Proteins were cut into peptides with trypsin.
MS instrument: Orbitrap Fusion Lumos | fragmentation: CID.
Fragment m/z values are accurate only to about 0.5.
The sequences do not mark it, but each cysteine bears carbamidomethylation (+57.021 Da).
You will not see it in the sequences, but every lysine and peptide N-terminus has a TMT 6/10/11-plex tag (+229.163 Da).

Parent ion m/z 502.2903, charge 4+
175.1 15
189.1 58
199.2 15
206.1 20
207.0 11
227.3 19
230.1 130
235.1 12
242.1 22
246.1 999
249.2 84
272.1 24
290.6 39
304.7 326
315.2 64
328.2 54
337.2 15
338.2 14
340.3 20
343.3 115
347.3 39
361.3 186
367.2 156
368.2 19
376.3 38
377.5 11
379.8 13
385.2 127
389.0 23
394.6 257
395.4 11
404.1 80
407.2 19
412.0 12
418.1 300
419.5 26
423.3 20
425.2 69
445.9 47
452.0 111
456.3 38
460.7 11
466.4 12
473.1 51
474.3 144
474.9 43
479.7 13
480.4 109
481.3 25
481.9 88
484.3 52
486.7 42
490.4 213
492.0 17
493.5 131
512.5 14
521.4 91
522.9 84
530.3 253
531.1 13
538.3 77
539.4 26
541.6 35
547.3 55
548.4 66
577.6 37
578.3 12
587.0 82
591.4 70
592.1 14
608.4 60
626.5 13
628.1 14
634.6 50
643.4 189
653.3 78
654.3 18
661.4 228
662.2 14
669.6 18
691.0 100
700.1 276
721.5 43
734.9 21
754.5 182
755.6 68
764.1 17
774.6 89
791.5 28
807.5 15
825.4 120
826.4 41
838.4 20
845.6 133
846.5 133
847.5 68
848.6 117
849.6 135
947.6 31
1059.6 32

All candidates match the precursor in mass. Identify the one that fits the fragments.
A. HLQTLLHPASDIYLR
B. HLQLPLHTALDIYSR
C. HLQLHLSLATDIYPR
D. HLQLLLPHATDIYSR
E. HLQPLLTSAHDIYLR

Answer: D
Ion types: b and y; matched: 14 for A, 20 for B, 17 for C, 32 for D and 13 for E.

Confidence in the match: 99%
Matched peaks: b3++ at 304.7, b4++ at 361.3, b1 at 367.2, b1 M+1 at 368.2, b5++ at 418.1, y3 at 425.2, b6++ at 474.3, b2 at 480.4, b2 M+1 at 481.3, y8++ at 481.9, b11+++ at 490.4, y4-NH3 or y9-H2O++ at 521.4, b7++ at 522.9, y9++ at 530.3, y4 at 538.3, y4 M+1 at 539.4, y10++ at 587.0, b3 at 608.4, y11++ at 643.4, y5 at 653.3, y5 M+1 at 654.3, y12-H2O++ at 691.0, y12++ at 700.1, b4 at 721.5, y6 at 754.5, y6 M+1 at 755.6, b12++ at 791.5, y7 at 825.4, y7 M+1 at 826.4, b6 at 947.6, y9 at 1059.6